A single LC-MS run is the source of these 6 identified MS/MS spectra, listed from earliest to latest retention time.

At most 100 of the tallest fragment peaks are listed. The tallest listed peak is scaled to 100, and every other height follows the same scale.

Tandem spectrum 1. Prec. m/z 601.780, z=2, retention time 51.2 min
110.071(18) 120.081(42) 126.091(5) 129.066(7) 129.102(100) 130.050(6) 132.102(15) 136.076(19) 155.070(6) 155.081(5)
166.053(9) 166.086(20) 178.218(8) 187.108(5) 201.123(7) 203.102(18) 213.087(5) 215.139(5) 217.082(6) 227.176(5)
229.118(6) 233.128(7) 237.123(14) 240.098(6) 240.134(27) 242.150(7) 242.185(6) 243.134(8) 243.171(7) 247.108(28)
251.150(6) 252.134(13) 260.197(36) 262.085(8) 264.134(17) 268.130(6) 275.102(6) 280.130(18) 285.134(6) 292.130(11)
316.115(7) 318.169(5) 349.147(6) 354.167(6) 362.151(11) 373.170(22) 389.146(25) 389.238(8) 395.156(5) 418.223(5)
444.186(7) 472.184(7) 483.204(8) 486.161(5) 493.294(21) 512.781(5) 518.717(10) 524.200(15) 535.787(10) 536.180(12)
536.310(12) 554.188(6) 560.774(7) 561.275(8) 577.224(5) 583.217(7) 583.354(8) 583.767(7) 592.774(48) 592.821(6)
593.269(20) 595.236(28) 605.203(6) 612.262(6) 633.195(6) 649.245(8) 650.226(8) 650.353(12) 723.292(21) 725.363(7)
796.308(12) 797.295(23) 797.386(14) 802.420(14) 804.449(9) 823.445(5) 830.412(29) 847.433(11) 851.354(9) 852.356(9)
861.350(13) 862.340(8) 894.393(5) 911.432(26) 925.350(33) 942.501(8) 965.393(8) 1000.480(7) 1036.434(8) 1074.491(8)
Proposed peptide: QYNM[+15.9949]NFEKL
Reliability: 99%
Modifications: oxidation on M4; Bond coverage: 8 of 8; Protein's organism: Homo sapiens; Neutral mass: 1201.545 Da; Residues the ladder does not order: none
Ion assignments: 592.774 is precursor-H2O^2+; 120.081 is immonium F; 260.197 is y2; 925.350 is b7-H2O; 911.432 is y7; 389.146 is b3-NH3; 797.295 is b6-NH3; 593.269 is precursor-NH3^2+; 136.076 is immonium Y; 264.134 is a2; 132.102 is y1; 797.386 is y6; 536.180 is b4-NH3; 650.353 is y5; 796.308 is b6-H2O; 536.310 is y4; 847.433 is y7-CH4SO; 292.130 is b2; 649.245 is b5-H2O; 389.238 is y3; 1074.491 is y8; 650.226 is b5-NH3; 243.171 is y2-NH3; 242.185 is y2-H2O; 275.102 is b2-NH3; 894.393 is y7-NH3

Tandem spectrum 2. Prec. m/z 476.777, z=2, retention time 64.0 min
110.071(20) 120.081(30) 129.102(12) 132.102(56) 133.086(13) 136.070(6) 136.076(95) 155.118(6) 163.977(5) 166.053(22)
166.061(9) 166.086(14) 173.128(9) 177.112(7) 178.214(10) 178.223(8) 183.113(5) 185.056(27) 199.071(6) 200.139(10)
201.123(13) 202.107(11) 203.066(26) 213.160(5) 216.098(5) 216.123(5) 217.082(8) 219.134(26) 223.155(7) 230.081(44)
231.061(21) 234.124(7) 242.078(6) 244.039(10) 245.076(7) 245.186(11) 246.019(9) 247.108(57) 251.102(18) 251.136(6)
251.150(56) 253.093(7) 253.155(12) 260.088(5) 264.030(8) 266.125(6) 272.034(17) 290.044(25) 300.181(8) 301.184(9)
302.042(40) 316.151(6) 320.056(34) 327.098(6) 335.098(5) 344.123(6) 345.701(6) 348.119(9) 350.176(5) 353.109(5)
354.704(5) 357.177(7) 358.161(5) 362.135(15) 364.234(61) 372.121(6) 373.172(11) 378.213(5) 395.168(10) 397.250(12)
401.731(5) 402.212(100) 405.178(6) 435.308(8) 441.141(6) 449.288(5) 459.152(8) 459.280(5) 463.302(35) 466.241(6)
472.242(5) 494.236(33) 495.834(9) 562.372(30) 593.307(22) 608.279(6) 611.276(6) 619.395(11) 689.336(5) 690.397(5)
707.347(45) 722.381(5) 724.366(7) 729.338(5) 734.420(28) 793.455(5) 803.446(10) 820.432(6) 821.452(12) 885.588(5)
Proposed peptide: LHIVVGDSL
Reliability: 99%
Modifications: none; Bond coverage: 7 of 8; Protein's organism: Homo sapiens; Neutral mass: 951.539 Da; Residues the ladder does not order: L1-H2
Ion assignments: 364.234 is b3; 132.102 is y1; 251.150 is b2; 463.302 is b4; 562.372 is b5; 734.420 is b7; 219.134 is y2; 110.071 is immonium H; 201.123 is y2-H2O; 821.452 is b8; 373.172 is y4-H2O; 619.395 is b6; 803.446 is b8-H2O; 435.308 is a4; 223.155 is a2; 242.078 is GDS-H2O internal; 316.151 is y3-H2O; 449.288 is HIVV internal; 793.455 is a8; 472.242 is y5-H2O; 260.088 is GDS internal

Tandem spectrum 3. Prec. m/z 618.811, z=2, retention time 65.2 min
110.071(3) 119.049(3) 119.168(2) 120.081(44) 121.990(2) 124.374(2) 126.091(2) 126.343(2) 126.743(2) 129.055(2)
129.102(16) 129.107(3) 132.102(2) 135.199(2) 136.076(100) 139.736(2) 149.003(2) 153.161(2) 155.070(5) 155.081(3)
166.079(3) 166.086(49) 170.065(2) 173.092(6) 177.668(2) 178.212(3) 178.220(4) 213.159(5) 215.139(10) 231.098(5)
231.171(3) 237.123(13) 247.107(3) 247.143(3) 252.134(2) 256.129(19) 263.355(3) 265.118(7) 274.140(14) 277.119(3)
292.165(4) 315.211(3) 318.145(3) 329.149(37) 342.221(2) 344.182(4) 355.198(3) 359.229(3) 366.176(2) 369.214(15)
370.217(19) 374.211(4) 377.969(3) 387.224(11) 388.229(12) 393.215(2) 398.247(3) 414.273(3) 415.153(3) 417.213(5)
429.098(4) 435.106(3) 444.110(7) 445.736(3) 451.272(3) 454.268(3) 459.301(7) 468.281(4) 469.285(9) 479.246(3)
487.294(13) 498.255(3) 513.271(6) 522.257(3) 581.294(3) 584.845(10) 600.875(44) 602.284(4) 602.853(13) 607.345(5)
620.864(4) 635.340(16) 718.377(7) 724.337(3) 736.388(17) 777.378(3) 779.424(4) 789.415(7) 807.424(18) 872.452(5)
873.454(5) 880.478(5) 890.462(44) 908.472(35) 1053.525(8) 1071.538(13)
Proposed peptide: KYTEITATYF
Reliability: 99%
Modifications: none; Bond coverage: 8 of 9; Protein's organism: Homo sapiens; Neutral mass: 1235.607 Da; Residues the ladder does not order: K1-Y2
Ion assignments: 136.076 is immonium Y; 166.086 is y1; 890.462 is b8-H2O; 120.081 is immonium F; 329.149 is y2; 908.472 is b8; 256.129 is TAT-H2O internal; 807.424 is b7; 736.388 is b6; 635.340 is b5; 274.140 is TAT internal; 237.123 is YT-CO internal; 1071.538 is b9; 387.224 is ITAT internal; 215.139 is IT internal; 1053.525 is b9-H2O; 265.118 is YT internal; 718.377 is b6-H2O; 789.415 is b7-H2O; 173.092 is TA internal; 607.345 is a5; 880.478 is a8; 231.098 is TE internal; 344.182 is TEI internal; 292.165 is b2; 602.284 is y5; 445.736 is b8-H2O^2+; 155.081 is TA-H2O internal; 522.257 is b4; 247.107 is YT-H2O internal; 393.215 is b3

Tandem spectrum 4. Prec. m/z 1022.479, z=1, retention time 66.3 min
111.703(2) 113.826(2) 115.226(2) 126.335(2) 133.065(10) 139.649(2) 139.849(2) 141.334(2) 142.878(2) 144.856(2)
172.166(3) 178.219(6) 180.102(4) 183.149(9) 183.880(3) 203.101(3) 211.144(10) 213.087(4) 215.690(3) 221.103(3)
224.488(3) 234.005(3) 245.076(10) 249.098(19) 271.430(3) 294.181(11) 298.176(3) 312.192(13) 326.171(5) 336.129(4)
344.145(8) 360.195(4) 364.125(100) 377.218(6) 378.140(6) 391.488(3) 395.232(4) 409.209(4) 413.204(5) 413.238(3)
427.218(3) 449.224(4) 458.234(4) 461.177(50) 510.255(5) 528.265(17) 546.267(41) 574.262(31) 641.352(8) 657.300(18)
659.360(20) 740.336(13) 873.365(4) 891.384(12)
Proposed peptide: [-17.0265]-QHDPLTTDL
Reliability: 99%
Modifications: cyclisation to pyroglutamate on the N-terminus; Bond coverage: 5 of 8; Protein's organism: Homo sapiens; Neutral mass: 1021.472 Da; Residues the ladder does not order: Q1-H2, T6-D8
Ion assignments: 364.125 is b3; 461.177 is b4; 546.267 is a5; 574.262 is b5; 659.360 is y6; 249.098 is b2; 657.300 is b6-H2O; 528.265 is PLTTD internal; 312.192 is PLT internal; 891.384 is b8; 294.181 is PLT-H2O internal; 211.144 is PL internal; 183.149 is PL-CO internal; 641.352 is y6-H2O; 326.171 is DPL internal; 873.365 is b8-H2O; 449.224 is y4; 213.087 is DP internal; 336.129 is a3; 413.238 is PLTT internal; 427.218 is DPLT internal; 221.103 is a2; 203.101 is TT internal

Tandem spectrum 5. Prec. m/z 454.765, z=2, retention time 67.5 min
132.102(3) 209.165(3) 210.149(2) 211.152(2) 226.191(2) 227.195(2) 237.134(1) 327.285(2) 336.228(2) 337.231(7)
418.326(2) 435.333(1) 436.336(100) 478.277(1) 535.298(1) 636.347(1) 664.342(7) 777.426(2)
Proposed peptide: VHAGLGELL
Reliability: 85%
Modifications: none; Bond coverage: 5 of 8; Protein's organism: Homo sapiens; Neutral mass: 907.515 Da; Residues the ladder does not order: V1-H2, A3-L5
Ion assignments: 664.342 is b7; 132.102 is y1; 777.426 is b8; 535.298 is b6; 478.277 is b5; 237.134 is b2; 636.347 is a7

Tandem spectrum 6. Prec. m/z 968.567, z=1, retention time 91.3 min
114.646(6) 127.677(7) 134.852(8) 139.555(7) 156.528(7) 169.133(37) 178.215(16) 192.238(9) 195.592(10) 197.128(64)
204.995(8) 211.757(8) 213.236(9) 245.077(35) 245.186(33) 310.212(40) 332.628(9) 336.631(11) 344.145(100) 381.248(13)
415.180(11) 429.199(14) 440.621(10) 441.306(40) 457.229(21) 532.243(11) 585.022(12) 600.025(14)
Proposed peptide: DEVLAPVIL
Reliability: 99%
Modifications: none; Bond coverage: 5 of 8; Protein's organism: Homo sapiens; Neutral mass: 967.560 Da; Residues the ladder does not order: D1-E2, P6-V7
Ion assignments: 344.145 is b3; 197.128 is PV internal; 441.306 is y4; 310.212 is PVI internal; 169.133 is PV-CO internal; 245.077 is b2; 245.186 is y2; 457.229 is b4; 381.248 is VLAP internal

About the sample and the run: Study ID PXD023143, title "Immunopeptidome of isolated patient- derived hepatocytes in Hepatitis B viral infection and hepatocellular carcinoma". The origin of the sample is Homo sapiens. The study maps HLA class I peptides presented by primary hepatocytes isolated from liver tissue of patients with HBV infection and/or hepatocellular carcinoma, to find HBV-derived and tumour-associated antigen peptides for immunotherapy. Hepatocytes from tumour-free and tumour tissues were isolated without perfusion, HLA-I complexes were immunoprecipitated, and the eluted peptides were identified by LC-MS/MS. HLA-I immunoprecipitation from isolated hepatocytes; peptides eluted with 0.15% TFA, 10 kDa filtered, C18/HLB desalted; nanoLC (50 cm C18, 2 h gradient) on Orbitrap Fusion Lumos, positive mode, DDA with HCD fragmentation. Sample conditions: extract: HLA-I bound peptides (immunoprecipitation). Protease digestion: not performed. For these measurements the instrument was Orbitrap Fusion Lumos and fragmentation was done by HCD.